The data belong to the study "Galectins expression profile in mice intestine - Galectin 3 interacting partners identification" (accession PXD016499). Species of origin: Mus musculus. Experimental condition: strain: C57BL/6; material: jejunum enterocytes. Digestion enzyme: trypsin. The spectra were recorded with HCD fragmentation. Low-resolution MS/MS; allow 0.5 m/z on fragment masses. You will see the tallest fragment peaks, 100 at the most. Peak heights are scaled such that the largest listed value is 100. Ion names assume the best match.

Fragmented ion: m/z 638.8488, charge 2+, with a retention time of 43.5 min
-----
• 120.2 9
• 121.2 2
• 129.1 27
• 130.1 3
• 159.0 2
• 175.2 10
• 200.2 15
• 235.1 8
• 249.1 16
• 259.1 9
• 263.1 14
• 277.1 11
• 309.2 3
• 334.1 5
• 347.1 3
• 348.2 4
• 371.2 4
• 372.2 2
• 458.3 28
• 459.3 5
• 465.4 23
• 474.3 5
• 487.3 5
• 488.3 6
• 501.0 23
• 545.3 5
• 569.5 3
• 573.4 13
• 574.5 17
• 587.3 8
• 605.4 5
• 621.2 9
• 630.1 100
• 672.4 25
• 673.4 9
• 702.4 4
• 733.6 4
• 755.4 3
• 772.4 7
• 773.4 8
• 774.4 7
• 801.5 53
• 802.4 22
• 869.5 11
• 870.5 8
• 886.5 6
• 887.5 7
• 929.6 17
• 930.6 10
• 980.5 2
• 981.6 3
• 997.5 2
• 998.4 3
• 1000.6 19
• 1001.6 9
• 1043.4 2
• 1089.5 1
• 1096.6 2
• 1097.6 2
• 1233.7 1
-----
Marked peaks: immonium F 120.2, y1+ 175.2, a2+ 249.1, b2-H2O+ 259.1, b2+ 277.1, b3+ 348.2, y4+ 458.3, y8++ 465.4, y9++ 501.0, y5+ 573.4, y10++ 574.5, b5-H2O+ 587.3, b5+ 605.4, precursor-H2O++ 630.1, y6+ 672.4, y6+ iso1 673.4, y7+ 801.5, y8+ 929.6, y8+ iso1 930.6, y9+ 1000.6, y9+ iso1 1001.6
Peptide call: EFAKEVDGLLR [99%]
PTMs: none
Calculated monoisotopic mass: 1275.6823 Da
Mass error: +0.6 ppm
Matched intensity: 64%
Backbone bonds with an ion: 8 of 10
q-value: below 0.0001
Protein match: DnaJ homolog subfamily C member 10 (Dnajc10, Q9DC23)
Location: 170-180
Measured neutral mass: 1275.683 Da